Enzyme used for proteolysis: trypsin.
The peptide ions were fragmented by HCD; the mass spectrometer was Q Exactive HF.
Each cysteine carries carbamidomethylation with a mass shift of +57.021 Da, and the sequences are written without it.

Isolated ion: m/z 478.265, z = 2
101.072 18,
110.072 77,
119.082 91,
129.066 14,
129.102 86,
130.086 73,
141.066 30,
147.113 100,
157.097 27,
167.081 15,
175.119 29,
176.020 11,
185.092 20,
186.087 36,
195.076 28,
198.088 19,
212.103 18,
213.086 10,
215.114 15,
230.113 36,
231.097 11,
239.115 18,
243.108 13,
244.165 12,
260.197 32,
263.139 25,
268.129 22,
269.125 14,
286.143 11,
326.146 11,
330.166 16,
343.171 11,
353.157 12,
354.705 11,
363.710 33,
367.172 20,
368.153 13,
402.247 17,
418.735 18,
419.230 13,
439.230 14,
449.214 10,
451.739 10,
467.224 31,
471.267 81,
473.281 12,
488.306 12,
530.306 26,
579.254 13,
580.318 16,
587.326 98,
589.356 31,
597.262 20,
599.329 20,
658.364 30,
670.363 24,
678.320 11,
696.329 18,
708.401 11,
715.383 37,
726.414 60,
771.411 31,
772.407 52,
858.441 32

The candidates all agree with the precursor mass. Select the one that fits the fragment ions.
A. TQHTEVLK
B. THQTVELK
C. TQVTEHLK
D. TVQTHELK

TQHTEVLK, listed as A. The number of matched b and y ions is 10 for A, 7 for B, 6 for C and 3 for D.

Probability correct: 0.99
Annotated peaks: 147.113 y1, 129.102 y1-H2O, 110.072 imm(H), 130.086 y1-NH3, 726.414 y6, 230.113 b2, 363.710 y6++, 260.197 y2, 467.224 int(HTEV), 589.356 y5, 367.172 b3, 597.262 b5, 212.103 b2-H2O, 101.072 imm(Q), 418.735 y7-H2O++, 696.329 b6, 330.166 int(TEV), 419.230 y7-NH3++, 368.153 int(HTE), 579.254 b5-H2O, 488.306 y4, 354.705 y6-H2O++, 708.401 y6-H2O, 678.320 b6-H2O, 213.086 b2-NH3